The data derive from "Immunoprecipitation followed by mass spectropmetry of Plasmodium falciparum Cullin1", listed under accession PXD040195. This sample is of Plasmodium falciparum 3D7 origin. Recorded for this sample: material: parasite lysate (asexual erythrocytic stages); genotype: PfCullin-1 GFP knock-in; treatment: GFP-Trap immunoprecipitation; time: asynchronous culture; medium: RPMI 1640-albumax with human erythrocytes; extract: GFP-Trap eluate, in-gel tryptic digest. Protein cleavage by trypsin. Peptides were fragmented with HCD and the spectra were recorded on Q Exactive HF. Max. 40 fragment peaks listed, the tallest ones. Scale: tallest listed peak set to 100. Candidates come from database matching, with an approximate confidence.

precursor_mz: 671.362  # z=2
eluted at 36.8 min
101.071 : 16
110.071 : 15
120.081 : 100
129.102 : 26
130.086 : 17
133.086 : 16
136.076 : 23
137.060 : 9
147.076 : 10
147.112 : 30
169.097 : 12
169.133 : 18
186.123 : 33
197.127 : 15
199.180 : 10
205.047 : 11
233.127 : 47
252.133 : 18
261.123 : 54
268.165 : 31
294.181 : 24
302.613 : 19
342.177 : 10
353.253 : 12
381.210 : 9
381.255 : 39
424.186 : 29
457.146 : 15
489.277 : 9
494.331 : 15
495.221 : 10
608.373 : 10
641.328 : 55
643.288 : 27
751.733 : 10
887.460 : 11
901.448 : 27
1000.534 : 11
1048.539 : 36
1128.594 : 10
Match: NVQIFLPVDFK, carrying a sodium ion in place of a proton (+21.982 Da) at an undetermined site
Match confidence: 90%
From protein: Phosphoglycerate kinase (PGK, P27362)
Neutral mass: 1340.709 Da
Identified fragments: 120.081 [F immonium]; 1048.539 [b9]; 186.123 [a2]; 147.112 [y1]; 129.102 [y1-H2O]; 294.181 [y2]; 130.086 [y1-NH3]; 101.071 [Q immonium]; 1000.534 [y8]; 887.460 [y7]; 1128.594 [y9]; 342.177 [b3]